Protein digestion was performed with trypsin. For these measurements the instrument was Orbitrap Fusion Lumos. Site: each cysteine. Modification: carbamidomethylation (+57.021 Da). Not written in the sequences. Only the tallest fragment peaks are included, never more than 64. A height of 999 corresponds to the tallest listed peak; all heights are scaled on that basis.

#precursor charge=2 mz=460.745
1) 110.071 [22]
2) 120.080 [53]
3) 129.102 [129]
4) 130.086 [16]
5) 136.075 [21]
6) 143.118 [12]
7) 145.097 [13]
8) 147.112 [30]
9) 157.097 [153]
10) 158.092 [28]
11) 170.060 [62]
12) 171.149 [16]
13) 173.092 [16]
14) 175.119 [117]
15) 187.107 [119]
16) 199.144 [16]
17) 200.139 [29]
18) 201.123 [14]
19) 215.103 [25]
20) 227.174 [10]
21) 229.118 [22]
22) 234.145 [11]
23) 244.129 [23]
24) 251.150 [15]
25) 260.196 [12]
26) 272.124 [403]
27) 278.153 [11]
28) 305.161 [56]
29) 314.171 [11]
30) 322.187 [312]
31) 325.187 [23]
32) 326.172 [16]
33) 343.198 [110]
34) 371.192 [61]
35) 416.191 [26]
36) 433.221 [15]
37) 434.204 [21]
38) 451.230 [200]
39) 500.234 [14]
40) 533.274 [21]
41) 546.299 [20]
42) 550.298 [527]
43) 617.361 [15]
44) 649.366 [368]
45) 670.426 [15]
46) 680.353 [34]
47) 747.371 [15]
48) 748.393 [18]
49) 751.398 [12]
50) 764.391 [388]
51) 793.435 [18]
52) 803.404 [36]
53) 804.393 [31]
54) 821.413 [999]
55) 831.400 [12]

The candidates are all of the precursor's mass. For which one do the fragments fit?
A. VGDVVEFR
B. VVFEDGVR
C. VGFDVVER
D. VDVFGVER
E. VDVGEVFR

A - VGDVVEFR. A count of matched b and y ions gives 11 for A, 3 for B, 4 for C, 4 for D and 8 for E.

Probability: 99%
Fragment matches: 821.41 = y7, 550.30 = y4, 272.12 = b3, 764.39 = y6, 649.37 = y5, 322.19 = y2, 451.23 = y3, 157.10 = b2, 129.10 = a2, 187.11 = DV-CO internal, 175.12 = y1, 343.20 = a4, 371.19 = b4, 305.16 = y2-NH3, 120.08 = immonium F, 803.40 = y7-H2O, 804.39 = y7-NH3, 158.09 = y1-NH3, 215.10 = DV internal, 325.19 = y5^2+, 244.13 = a3, 229.12 = VE internal, 533.27 = y4-NH3, 434.20 = y3-NH3, 171.15 = VV-CO internal, 199.14 = VV internal, 747.37 = y6-NH3, 433.22 = y3-H2O, 201.12 = VE-CO internal, 314.17 = DVV internal